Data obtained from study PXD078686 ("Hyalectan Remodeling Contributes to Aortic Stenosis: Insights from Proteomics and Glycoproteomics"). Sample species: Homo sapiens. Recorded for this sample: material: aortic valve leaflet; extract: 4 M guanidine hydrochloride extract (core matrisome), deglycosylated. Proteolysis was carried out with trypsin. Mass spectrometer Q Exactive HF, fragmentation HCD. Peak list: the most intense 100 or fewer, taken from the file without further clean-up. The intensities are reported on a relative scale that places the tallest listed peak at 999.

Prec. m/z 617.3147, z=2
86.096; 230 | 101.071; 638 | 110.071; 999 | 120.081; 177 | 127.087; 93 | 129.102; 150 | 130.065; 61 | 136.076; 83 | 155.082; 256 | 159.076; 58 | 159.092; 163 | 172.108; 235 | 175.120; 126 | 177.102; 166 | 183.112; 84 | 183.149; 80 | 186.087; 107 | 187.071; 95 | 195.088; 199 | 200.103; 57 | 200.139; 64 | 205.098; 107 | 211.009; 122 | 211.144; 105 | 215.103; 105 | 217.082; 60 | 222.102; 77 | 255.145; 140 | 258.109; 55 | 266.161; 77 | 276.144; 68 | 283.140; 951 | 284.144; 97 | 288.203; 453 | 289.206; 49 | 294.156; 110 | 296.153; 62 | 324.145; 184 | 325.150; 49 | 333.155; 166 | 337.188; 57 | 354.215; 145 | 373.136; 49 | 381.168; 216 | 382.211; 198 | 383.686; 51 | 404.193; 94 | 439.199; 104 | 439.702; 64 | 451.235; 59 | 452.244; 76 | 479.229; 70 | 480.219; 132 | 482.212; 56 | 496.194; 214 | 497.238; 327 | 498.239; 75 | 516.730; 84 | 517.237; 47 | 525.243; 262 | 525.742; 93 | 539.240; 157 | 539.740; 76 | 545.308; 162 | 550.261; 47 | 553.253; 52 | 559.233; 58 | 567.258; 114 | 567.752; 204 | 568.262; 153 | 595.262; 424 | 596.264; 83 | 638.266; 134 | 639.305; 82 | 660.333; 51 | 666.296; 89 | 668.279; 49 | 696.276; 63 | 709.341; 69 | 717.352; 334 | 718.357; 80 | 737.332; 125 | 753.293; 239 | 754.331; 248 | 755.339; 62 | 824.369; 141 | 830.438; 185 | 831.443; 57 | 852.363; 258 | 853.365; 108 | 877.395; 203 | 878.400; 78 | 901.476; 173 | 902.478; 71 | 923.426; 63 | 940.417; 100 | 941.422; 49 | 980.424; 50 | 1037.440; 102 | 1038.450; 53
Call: GFQALGDAADIR
Estimated probability: 99%
Modifications: none
Formula: C53H84N16O18
Monoisotopic mass: 1232.6149 Da
Share of listed intensity explained: 23%
Bonds covered: 8 of 11
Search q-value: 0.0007
Protein match: Metalloproteinase inhibitor 1 (TIMP1, P01033)
Protein positions: 71-82
Neutral mass: 1232.615 Da
Order taken from the database: G1-F2, A8-D10
Annotation:
86.096  Imm-L/I
101.071  Imm-Q
120.081  Imm-F
175.120  y1
177.102  a2
205.098  b2
288.203  y2
289.206  y2 M+1
333.155  b3
404.193  b4
545.308  y5
660.333  y6
717.352  y7
718.357  y7 M+1
830.438  y8
831.443  y8 M+1
901.476  y9
902.478  y9 M+1